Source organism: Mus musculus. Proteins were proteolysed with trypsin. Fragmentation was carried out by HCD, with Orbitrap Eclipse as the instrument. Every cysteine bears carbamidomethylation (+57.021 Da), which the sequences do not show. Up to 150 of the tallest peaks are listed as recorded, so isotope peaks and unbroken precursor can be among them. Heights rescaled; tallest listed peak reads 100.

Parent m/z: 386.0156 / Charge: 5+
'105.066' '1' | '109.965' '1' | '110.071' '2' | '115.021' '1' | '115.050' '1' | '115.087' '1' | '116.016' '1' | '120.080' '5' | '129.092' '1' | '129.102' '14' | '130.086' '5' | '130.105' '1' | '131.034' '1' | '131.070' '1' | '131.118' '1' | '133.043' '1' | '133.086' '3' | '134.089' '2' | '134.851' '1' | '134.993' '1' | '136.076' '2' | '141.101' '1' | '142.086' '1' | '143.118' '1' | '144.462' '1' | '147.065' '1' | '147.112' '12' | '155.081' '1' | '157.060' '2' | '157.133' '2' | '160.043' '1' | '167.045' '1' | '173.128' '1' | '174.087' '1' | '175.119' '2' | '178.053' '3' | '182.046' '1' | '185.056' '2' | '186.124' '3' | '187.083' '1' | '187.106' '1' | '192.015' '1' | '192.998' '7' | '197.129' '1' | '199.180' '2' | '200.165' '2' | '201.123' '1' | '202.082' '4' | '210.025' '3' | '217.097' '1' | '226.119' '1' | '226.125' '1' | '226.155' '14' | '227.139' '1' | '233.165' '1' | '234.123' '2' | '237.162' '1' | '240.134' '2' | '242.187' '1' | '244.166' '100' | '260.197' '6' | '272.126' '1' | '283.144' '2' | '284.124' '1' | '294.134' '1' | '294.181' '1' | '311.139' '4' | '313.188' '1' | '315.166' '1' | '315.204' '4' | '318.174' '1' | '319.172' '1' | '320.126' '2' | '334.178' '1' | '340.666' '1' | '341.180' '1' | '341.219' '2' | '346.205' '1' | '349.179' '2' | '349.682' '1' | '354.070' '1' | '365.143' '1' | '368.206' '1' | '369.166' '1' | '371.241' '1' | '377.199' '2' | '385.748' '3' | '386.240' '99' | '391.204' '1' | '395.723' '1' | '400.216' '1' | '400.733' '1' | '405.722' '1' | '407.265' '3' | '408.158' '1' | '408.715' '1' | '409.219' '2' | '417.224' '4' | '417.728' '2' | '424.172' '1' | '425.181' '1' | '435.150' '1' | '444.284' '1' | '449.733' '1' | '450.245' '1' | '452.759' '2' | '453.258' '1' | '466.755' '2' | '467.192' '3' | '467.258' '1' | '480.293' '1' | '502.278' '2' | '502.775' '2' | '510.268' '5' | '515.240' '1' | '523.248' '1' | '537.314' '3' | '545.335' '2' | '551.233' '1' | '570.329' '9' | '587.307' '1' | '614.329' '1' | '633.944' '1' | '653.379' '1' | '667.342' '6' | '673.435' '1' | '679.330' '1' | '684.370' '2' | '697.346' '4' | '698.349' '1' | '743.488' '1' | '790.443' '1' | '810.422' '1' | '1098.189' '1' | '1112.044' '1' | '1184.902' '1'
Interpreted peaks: 147.112 -> y(1); 480.293 -> y(4); 537.314 -> y(5); 697.346 -> y(6); 349.179 -> y(6)^2; 810.422 -> y(7); 405.722 -> y(7)^2; 318.174 -> b(5)^2; 417.224 -> b(7)^2; 466.755 -> b(8)^2; 502.278 -> b(9)^2; 129.102 -> y(1)-H2O; 130.086 -> y(1)-NH3; 340.666 -> y(6)-NH3^2; 408.715 -> b(7)-NH3^2; 186.124 -> a(2); 110.071 -> immonium H; 133.043 -> immonium C(cam); 130.105 -> y(1)-H2O iso1; 349.682 -> y(6)^2 iso1; 417.728 -> b(7)^2 iso1; 467.258 -> b(8)^2 iso1; 502.775 -> b(9)^2 iso1; 698.349 -> y(6) iso1
Best hit: NVHQRPTVALLCGPHVK [0.90]
Calculated monoisotopic mass: 1925.0418 Da
Precursor mass error: -0.1 ppm
Intensity explained: 15%
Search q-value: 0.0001
From protein: Enhancer of mRNA-decapping protein 3 (Edc3, Q8K2D3)
Location: 330-346
Organism: Mus musculus
Precursor neutral mass: 1925.042 Da
Residues whose order the peaks leave open: N1-R5, P6-T7, P14-V16